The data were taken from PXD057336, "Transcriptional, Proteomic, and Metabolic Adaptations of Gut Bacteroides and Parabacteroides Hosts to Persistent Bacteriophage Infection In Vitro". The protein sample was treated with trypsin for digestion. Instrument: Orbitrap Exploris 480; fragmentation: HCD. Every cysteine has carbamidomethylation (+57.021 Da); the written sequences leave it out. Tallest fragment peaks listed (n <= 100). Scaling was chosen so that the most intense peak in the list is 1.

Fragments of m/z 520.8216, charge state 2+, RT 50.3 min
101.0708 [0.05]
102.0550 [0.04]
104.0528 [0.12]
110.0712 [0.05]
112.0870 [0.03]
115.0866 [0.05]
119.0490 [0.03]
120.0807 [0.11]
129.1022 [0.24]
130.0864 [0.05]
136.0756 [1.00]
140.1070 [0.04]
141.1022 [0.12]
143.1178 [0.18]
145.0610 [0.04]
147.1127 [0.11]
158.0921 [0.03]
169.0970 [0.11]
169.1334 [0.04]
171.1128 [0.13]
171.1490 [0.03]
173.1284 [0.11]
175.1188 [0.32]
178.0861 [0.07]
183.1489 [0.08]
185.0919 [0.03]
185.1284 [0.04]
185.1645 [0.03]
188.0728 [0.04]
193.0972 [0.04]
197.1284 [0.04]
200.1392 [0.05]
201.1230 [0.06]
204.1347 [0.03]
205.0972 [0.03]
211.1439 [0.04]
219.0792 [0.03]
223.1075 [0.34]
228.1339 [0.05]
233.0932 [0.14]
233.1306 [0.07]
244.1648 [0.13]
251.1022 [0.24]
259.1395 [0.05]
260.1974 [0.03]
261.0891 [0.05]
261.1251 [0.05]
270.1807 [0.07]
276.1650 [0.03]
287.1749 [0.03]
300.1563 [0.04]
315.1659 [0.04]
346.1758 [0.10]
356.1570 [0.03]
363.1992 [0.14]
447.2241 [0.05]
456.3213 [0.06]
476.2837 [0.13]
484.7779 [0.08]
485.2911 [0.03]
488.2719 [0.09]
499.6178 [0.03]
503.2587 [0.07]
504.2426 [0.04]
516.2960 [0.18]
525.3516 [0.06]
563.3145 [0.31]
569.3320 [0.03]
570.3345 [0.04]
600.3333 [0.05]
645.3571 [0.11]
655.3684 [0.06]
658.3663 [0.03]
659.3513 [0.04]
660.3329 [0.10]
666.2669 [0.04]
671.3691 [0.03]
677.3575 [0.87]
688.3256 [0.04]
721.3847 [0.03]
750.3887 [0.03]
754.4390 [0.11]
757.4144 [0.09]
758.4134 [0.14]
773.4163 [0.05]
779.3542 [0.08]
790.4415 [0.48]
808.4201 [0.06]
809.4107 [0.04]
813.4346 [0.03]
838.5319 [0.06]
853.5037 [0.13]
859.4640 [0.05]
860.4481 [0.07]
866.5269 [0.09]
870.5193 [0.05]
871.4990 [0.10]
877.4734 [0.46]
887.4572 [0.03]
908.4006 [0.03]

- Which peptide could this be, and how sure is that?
  1. AVVVRPPFR (85%)

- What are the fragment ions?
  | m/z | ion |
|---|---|
| 175.12 | y1 |
| 143.12 | a2 |
| 516.30 | y4 |
| 171.11 | b2 |
| 853.50 | y7-NH3 |
| 754.44 | y6-NH3 |
| 120.08 | immonium F |
| 866.53 | b8 |
| 270.18 | b3 |
| 838.53 | a8 |
| 655.37 | y5-NH3 |
| 525.35 | b5 |
| 870.52 | y7 |
| 112.09 | immonium R-NH3 |
| 158.09 | y1-NH3 |
Looks chimeric with: YSINSLSTR, charge 2, m/z 520.77; its peaks: b2 251.10, y2 276.17, y3 363.20, y4 476.28, y5 563.31, y6 677.36, y7 790.44, y8 877.47